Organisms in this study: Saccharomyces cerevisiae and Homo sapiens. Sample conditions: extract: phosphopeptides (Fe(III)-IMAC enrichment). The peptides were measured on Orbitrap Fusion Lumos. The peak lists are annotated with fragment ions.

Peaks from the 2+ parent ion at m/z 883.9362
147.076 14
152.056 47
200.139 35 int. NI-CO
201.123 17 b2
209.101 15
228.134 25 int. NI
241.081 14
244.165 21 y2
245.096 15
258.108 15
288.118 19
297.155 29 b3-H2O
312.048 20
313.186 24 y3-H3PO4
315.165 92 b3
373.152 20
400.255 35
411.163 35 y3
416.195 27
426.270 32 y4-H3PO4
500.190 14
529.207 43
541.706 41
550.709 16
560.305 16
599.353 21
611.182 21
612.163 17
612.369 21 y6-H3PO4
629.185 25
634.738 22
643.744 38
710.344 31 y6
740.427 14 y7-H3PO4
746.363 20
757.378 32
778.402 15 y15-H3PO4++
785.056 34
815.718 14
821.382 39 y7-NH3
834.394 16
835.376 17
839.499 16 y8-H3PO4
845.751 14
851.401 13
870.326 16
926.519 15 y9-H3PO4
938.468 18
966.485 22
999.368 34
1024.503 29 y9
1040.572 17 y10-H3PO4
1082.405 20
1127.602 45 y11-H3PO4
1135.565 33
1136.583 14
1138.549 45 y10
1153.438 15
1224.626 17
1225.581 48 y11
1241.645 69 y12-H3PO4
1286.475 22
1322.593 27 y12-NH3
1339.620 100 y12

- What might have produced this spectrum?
  LSNINSNSVQSVIS(ph)PK (prob. 99%)

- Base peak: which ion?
  Peak m/z 1339.620 -> y12: the last 12 residues (NSNSVQSVISPK), charge 1+.

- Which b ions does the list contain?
  b2 and b3.

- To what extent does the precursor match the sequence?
  With a calculated m/z of 883.9378, the error comes to -1.9 ppm.

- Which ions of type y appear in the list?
  y2, y3, y6, y9, y10, y11 and y12.